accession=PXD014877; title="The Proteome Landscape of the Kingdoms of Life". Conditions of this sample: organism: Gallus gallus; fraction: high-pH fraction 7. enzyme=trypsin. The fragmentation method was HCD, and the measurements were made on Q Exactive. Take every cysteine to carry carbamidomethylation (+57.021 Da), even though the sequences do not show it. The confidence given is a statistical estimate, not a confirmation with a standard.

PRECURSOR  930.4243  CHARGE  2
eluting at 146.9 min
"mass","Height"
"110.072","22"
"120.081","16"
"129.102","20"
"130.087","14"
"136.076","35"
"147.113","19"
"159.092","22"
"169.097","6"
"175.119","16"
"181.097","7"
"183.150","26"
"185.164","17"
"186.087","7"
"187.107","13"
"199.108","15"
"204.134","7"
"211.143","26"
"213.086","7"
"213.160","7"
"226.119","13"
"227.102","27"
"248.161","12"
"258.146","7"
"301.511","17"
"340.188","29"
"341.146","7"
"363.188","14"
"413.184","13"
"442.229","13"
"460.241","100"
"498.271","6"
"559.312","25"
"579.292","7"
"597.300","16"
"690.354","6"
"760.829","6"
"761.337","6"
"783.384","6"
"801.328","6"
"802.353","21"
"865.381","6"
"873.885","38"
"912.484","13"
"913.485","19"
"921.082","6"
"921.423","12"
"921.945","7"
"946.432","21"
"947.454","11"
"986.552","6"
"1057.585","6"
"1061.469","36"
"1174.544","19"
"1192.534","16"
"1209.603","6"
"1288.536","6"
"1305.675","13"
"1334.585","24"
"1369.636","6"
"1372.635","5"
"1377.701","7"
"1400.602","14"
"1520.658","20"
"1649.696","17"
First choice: LPEWCLDYWHPSEK
Estimated probability: 99%
PTMs: only the fixed ones; Elemental formula: C87H118N20O24S; Error: -0.4 ppm; Bonds covered: 12 of 13; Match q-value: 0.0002; Protein match: NADH dehydrogenase [ubiquinone] 1 beta subcomplex subunit 9 (NDUFB9, A0A1D5PNM0); Organism: Gallus gallus; Residues the ladder does not order: S12-E13
Matched peaks: immonium H = 110.072, y1-H2O+ = 129.102, y1-NH3+ = 130.087, immonium Y = 136.076, y1+ = 147.113, immonium W = 159.092, a2+ = 183.150, internal-PE-CO = 199.108, b2+ = 211.143, internal-PE = 227.102, y2-H2O+ = 258.146, b3+ = 340.188, y3+ = 363.188, internal-PEW = 413.184, y4-H2O+ = 442.229, y4+ = 460.241, y5-H2O+ = 579.292, y5+ = 597.300, y11++ = 760.829, y11++ isotope = 761.337, y6+ = 783.384, internal-PEWCLD = 801.328, y13-NH3++ = 865.381, y13++ = 873.885, prec-H2O++ = 921.423, y7+ = 946.432, y8+ = 1061.469, y9+ = 1174.544, y10+ = 1334.585, b10+ = 1400.602, y11+ = 1520.658, y12+ = 1649.696